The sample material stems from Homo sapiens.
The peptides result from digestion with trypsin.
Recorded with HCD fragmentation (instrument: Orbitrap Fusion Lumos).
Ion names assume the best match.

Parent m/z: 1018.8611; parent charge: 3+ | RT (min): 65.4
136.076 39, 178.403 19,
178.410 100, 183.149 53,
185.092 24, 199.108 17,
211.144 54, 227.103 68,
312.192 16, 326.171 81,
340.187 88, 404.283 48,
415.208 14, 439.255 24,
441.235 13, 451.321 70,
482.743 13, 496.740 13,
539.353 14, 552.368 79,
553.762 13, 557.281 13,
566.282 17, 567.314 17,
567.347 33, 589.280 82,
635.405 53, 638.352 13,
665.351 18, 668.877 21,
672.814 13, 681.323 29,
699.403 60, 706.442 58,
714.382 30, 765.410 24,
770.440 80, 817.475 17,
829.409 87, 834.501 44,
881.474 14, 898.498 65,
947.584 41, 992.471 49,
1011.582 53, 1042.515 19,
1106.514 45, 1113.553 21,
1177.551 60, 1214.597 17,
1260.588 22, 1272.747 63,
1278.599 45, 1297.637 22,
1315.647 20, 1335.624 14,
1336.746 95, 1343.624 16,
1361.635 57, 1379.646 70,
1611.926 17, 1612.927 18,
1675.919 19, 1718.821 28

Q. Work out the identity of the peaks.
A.
136.076: Imm-Y
183.149: internal PL-28
199.108: internal TP
211.144: internal PL
227.103: internal EP
312.192: internal TPL
326.171: internal PEV
340.187: internal PLE
404.283: b1
439.255: internal PEVI
441.235: y5-17^2
451.321: y1
539.353: a2
552.368: y2
566.282: internal PLEPE
567.314: internal PEVIQ
567.347: b2
635.405: y3-64
638.352: internal PEVIQA
665.351: internal PLEPEV
668.877: y9^2
699.403: y3
706.442: y4-64
714.382: b3
765.410: b4-64
770.440: y4
829.409: b4
834.501: y5-64
881.474: y5-17
898.498: y5
947.584: y6-64
992.471: b5
1011.582: y6
1042.515: b6-64
1106.514: b6
1113.553: b7-64
1177.551: b7
1214.597: b8-64
1260.588: b8-18
1272.747: y9-64
1278.599: b8
1315.647: b9-64
1336.746: y9
1361.635: b9-18
1379.646: b9
1611.926: y12-64
1612.927: y12-64 13C
1675.919: y12
1718.821: b12

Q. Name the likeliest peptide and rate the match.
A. (tmtpro)-VYM(ox)DYNATTPLEPEVIQAM(ox)TK(tmtpro) - confident

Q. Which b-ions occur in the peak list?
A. b1, b2, b3, b4, b5, b6, b7, b8, b9 and b12.

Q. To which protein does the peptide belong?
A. Selenocysteine lyase (SCLY, Q96I15), residues 32 to 52.

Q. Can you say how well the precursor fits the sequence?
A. Error +0.9 ppm vs. calculated m/z 1018.8602.

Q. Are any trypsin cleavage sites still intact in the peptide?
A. Zero missed sites.